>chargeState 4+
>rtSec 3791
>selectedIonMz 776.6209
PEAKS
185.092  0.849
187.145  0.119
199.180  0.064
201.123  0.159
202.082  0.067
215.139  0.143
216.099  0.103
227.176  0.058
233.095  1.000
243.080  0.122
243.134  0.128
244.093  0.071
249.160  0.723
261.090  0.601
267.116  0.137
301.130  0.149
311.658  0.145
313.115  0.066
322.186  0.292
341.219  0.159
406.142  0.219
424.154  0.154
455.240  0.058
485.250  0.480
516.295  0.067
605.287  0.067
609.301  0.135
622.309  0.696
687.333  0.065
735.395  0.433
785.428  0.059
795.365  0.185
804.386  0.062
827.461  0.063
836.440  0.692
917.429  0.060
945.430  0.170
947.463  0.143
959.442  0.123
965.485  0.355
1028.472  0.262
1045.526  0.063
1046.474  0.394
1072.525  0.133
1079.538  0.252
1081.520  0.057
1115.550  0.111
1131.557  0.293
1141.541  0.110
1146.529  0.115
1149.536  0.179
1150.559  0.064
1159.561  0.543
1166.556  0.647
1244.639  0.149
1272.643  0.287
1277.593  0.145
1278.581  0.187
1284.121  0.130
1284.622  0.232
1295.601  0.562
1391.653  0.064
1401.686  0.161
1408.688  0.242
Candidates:
  EMYISDSQLREETLLESNETLHYFR	high, 99%
Molecular formula: C135H207N35O47S
Theoretical neutral mass: 3102.4604 Da
Error: -1.9 ppm
Share of listed intensity explained: 61%
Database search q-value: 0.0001
Source protein: Dynein heavy chain (LMXM_28_2880, E9B0B0)
Location: 634-658
Protein's organism: Leishmania mexicana
Measured neutral mass: 3102.454 Da
Stretches of unproven order: E1-M2, S5-L14, F24-R25
Peak labels: 187.145 int TL-CO, 199.180 int LL-CO, 201.123 int IS, 202.082 int SN, 215.139 int TL, 216.099 int SQ, 227.176 int LL, 233.095 a2, 243.080 b2-H2O, 243.134 int LE, 244.093 int NE, 261.090 b2, 301.130 int HY, 311.658 y4^2, 322.186 y2, 406.142 b3-H2O, 424.154 b3, 485.250 y3, 605.287 y4-NH3, 622.309 y4, 735.395 y5, 836.440 y6, 947.463 y7-H2O, 965.485 y7, 1079.538 y8, 1149.536 y9-NH3, 1166.556 y9, 1277.593 y10-H2O, 1278.581 y10-NH3, 1284.121 y21^2, 1284.622 y21^2 isotope, 1295.601 y10, 1391.653 b23^2, 1408.688 y11

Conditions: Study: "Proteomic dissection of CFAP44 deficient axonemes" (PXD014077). Sample organism: Leishmania mexicana MHOM/GT/2001/U1103. The sample: strain: MHOM/GT/2001/U1103 Cas9 T7; material: flagellar skeletons (axonemes) of promastigotes; genotype: parental (Cas9 T7); extract: detergent- and salt-insoluble flagellar skeleton fraction. Digestion enzyme: trypsin. The spectra come from Q Exactive, and fragmentation was by HCD.